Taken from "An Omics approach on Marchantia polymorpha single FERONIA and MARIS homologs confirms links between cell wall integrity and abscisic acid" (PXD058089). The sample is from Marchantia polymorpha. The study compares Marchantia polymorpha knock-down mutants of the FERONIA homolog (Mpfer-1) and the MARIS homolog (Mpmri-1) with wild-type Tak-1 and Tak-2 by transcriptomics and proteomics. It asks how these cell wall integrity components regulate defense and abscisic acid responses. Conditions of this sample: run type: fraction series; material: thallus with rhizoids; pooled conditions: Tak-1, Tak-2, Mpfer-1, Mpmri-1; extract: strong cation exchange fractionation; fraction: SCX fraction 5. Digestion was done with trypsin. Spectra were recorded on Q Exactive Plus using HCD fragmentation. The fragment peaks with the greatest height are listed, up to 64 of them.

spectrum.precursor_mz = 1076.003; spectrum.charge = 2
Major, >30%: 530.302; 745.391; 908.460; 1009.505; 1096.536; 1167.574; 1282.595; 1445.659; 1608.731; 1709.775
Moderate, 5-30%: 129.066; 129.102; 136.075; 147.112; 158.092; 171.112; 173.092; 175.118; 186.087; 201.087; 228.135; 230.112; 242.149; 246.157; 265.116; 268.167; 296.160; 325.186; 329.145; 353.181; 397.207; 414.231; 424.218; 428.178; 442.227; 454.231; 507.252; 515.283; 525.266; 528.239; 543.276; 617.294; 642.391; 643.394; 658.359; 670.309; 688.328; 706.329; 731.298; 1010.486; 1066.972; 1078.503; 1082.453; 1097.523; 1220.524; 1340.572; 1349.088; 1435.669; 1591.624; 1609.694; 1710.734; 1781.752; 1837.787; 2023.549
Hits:
  EALGATYYDASTYSQGNLAR (prob. 99%)
Theoretical neutral mass: 2149.9916 Da; Intensity explained: 72%; Observed mass: 2149.991 Da; Residues the ladder does not order: E1-A2, L3-A5, G16-L18
Matched peaks: 129.066 internal GA, 136.075 imm Y, 158.092 y1-NH3+, 171.112 internal LG, 173.092 a2+, 175.118 y1+, 186.087 internal QG, 201.087 b2+, 228.135 internal NL, 230.112 internal GAT, 242.149 internal ALG, 246.157 y2+, 265.116 internal TY, 296.160 b3-H2O+, 353.181 b4-H2O+, 414.231 a5+, 424.218 b5-H2O+, 428.178 internal TYY, 442.227 b5+, 515.283 a6+, 525.266 b6-H2O+, 530.302 y5+, 543.276 b6+, 658.359 y6+, 688.328 b7-H2O+, 706.329 b7+, 745.391 y7+, 908.460 y8+, 1009.505 y9+, 1096.536 y10+, 1167.574 y11+, 1282.595 y12+, 1445.659 y13+, 1608.731 y14+, 1709.775 y15+